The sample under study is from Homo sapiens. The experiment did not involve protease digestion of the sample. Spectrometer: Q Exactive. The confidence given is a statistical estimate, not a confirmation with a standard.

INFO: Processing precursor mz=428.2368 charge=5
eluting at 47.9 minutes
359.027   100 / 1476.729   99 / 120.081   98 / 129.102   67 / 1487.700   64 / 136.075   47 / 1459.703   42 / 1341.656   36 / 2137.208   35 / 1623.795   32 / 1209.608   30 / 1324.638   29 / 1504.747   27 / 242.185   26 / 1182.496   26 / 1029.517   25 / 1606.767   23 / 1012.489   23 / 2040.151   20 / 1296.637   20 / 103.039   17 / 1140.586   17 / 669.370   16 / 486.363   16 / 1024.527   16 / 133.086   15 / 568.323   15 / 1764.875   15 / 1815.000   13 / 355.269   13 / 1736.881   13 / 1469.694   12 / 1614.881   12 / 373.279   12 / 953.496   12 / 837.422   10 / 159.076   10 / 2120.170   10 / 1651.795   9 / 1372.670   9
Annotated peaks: 373.279 [y3 +KII]; 486.363 [y4 +L]; 1012.489 [b8]; 1140.586 [b9 +K]; 1341.656 [b11 +SN]; 1651.795 [b13 +YF]; 1764.875 [b14 +L]; 355.269 [y3-H2O]; 1209.608 [b10-H2O]; 1324.638 [b11-NH3]; 1487.700 [b12-NH3]; 1623.795 [a13]; 1736.881 [a14]; 120.081 [F immonium]; 136.075 [Y immonium]
Interpretation: PREDRATWKSNYFLKII, fairly high
Modifications: none; Theoretical neutral mass: 2136.1480 Da; Precursor error: -0.2 ppm; Intensity explained: 40%; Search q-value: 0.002; Residues the ladder does not order: P1-W8, S10-N11, Y12-F13, K15-I17